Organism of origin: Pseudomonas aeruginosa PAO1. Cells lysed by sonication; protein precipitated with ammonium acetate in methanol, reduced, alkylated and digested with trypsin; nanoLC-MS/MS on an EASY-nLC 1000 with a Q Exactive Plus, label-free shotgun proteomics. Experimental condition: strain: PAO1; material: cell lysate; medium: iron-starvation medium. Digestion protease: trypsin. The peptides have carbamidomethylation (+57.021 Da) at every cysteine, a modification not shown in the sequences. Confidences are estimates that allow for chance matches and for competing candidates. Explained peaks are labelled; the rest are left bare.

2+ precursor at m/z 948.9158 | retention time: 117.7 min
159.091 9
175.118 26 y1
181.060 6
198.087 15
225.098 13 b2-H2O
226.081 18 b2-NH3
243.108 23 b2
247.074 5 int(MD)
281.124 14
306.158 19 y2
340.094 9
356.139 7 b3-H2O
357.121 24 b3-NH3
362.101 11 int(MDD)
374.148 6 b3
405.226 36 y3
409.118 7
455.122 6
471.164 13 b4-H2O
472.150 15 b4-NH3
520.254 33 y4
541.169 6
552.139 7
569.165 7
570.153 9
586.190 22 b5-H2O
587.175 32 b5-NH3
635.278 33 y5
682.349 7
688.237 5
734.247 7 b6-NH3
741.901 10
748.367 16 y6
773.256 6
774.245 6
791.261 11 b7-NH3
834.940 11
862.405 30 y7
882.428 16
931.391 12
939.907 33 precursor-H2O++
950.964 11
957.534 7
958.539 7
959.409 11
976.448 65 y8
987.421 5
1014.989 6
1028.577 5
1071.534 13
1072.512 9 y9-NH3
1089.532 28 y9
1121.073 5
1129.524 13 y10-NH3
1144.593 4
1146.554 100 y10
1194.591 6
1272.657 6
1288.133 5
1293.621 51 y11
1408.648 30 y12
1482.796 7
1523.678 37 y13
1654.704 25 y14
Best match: QNMDDFGLNNIDDVMR
ID confidence: 0.99
Alternatives: none in contention
Modifications: none; Formula: C77H121N23O29S2; Monoisotopic mass: 1895.8142 Da; Mass error: +1.5 ppm; Backbone bonds with an ion: 14 of 15; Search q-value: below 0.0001; Species: Pseudomonas aeruginosa